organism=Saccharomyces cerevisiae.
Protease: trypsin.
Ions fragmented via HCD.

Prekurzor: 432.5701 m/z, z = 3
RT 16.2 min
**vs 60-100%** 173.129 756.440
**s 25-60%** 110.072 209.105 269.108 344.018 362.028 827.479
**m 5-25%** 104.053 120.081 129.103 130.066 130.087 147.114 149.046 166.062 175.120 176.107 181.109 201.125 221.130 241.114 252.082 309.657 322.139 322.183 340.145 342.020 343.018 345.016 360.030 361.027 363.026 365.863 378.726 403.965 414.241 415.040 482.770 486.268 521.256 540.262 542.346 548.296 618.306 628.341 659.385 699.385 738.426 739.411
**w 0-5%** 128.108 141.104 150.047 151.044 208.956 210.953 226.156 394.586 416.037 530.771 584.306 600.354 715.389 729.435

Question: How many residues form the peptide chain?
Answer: 12 amino acid residues.

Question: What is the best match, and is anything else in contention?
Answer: SIMHAPSARPTK (99%)

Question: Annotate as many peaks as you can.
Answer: y1 (147.11), y6 (659.39), y7 (756.44), y7^2+ (378.73), y8 (827.48), y8^2+ (414.24), y9^2+ (482.77), y9^3+ (322.18), y10^2+ (548.30), y10^3+ (365.86), b2 (201.13), b5 (540.26), y1-H2O (129.10), y1-NH3 (130.09), y7-H2O (738.43), y7-NH3 (739.41), a2 (173.13), internal MHA (340.15), imm(M) (104.05), imm(H) (110.07)